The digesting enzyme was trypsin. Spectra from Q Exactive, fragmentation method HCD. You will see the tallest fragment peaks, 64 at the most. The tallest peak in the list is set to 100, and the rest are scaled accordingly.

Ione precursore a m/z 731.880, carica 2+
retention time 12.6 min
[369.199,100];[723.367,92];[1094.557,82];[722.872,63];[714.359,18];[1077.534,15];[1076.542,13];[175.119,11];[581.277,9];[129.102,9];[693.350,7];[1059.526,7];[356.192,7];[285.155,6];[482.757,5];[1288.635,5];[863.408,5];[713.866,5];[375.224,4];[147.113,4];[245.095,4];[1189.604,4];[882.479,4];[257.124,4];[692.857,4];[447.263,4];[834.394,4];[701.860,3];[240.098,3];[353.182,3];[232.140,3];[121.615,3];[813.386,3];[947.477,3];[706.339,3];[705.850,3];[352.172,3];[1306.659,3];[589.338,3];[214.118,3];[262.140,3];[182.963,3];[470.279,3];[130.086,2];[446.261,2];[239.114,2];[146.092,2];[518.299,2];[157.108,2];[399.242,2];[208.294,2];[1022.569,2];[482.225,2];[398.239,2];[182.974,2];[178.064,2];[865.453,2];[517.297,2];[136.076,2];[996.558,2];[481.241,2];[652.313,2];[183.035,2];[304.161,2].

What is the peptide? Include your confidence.
QQLELNRPDHGR
Match probability: 99%
Close rivals: none

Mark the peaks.
175.119: y1+, 232.140: y2+, 369.199: y3+, 581.277: y5+, 482.757: y8++, 257.124: b2+, 882.479: b7+, 1094.557: b9+, 1288.635: b11+, 157.108: y1-H2O+, 352.172: y3-NH3+, 834.394: y7-NH3+, 947.477: y8-NH3+, 1189.604: y10-NH3+, 239.114: b2-H2O+, 240.098: b2-NH3+, 353.182: b3-NH3+, 481.241: b4-H2O+, 482.225: b4-NH3+, 865.453: b7-NH3+, 1076.542: b9-H2O+, 1077.534: b9-NH3+, 722.872: prec-H2O++, 723.367: prec-NH3++

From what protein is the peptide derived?
Serine/threonine/tyrosine-interacting-like protein 2 (STYXL2, Q5VZP5), residues 453 to 464.

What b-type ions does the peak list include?
b2, b7, b9 and b11.